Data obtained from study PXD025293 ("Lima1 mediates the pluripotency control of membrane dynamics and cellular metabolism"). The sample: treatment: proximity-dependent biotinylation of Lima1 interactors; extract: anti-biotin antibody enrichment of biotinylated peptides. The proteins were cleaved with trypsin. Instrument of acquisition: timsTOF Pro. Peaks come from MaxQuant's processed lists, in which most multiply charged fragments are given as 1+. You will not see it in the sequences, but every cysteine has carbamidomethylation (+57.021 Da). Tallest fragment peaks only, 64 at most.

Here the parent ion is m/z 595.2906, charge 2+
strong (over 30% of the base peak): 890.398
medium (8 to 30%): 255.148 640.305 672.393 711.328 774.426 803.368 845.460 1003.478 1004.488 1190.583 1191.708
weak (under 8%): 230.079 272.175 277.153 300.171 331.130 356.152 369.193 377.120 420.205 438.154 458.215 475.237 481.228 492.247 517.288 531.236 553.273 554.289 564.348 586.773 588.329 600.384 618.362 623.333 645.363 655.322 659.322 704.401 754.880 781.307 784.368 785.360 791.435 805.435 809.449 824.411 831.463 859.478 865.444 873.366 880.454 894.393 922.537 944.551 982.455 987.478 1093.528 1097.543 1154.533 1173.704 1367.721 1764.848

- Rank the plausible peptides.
  1. WLSYSYQSR, 0.90

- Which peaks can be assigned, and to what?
  272.175	a2
300.171	b2
369.193	b3-H2O
553.273	y4
586.773	parent-NH3²⁺
640.305	y5
785.360	y6-H2O
803.368	y6
873.366	y7-NH3
890.398	y7
1003.478	y8

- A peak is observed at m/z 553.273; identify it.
  m/z 553.273 is labelled y4, which refers to the last 4 residues (YQSR), charge 1+.

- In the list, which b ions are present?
  b2.

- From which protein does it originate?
  Splicing factor 3B subunit 3 (Sf3b3, Q921M3), residues 720 to 728.

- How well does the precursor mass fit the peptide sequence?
  The error is +8.6 ppm relative to the theoretical m/z of 595.2855.